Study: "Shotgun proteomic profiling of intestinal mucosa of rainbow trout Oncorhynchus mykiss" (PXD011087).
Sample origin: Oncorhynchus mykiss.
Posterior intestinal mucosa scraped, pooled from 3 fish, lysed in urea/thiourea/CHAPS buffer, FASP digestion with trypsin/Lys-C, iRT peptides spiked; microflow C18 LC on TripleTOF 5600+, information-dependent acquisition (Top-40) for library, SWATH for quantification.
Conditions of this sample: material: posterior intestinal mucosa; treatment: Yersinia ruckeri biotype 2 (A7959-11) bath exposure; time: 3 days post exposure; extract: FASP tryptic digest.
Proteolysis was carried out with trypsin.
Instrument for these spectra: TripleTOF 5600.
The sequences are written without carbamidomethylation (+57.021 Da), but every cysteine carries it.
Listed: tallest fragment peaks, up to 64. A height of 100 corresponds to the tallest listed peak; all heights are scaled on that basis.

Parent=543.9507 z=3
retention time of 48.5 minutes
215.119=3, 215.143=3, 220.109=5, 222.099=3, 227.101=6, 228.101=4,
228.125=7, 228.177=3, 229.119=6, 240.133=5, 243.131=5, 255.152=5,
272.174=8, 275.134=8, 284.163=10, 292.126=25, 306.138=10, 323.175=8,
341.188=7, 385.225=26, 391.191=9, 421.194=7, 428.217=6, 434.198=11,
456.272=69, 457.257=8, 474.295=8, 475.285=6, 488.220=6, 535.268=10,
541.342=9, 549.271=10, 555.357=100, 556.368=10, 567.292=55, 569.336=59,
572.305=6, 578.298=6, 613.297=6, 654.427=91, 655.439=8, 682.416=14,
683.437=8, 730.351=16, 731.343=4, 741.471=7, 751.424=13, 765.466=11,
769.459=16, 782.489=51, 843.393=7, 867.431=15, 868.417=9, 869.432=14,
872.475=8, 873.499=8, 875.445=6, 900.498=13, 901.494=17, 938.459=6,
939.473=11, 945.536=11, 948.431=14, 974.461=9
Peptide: RIDAIISMYPEGHK
Posterior probability: 99%
Modified residues: none
Calculated mass: 1628.8345 Da
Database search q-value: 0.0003
Neutral mass: 1628.830 Da
Identified fragments:
341.188: y3+
385.225: b3+
549.271: y5-H2O+
567.292: y5+
569.336: b5+
572.305: b10-NH3++
654.427: a6+
682.416: b6+
730.351: y6+
769.459: b7+
843.393: y7-H2O+
900.498: b8+
948.431: y8+